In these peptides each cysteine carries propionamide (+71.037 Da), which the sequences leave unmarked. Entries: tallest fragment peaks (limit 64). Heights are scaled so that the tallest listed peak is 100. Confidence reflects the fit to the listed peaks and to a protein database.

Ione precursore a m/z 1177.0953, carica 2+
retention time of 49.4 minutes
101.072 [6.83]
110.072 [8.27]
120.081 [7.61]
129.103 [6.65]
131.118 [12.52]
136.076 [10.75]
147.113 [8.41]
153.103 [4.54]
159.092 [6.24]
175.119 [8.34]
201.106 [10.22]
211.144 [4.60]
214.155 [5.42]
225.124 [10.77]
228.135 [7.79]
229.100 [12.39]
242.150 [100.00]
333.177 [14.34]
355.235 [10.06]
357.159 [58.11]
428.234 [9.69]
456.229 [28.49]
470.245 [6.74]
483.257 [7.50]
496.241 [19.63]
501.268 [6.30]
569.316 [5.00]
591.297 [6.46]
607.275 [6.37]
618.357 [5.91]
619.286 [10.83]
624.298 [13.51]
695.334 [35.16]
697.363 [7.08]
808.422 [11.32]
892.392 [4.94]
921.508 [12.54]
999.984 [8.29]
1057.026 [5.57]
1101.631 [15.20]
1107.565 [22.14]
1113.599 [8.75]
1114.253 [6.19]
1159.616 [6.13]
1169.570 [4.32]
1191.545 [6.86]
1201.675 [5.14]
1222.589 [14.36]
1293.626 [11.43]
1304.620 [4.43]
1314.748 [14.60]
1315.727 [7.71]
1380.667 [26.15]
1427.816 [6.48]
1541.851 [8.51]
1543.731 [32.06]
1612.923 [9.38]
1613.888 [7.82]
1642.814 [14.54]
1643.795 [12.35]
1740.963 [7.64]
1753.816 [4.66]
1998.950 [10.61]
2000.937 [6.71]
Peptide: LQIPMQVYSADGELIAQYGEK
ID confidence: 99%
Matched intensity: 68% | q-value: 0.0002 | Order not fixed by the main ion series: L1-Q2, P4-Q6, G12-E13, G19-E20
Fragment ions: 101.072 Q immonium, 129.103 y1-18, 136.076 Y immonium, 147.113 y1, 201.106 PM-28 internal, 211.144 IP internal, 214.155 a2, 225.124 b2-17, 228.135 QV internal, 229.100 PM internal, 242.150 b2, 333.177 y3, 355.235 b3, 357.159 PMQ internal, 456.229 PMQV internal, 470.245 QIPM internal, 496.241 y4, 607.275 y5-17, 624.298 y5, 695.334 y6, 808.422 y7, 921.508 y8, 999.984 y18^2+, 1107.565 y10, 1222.589 y11, 1293.626 y12, 1380.667 y13, 1543.731 y14, 1642.814 y15, 1753.816 y16-17, 1998.950 y18

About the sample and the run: Protein digestion was performed with trypsin. The mass spectrometer was Q Exactive.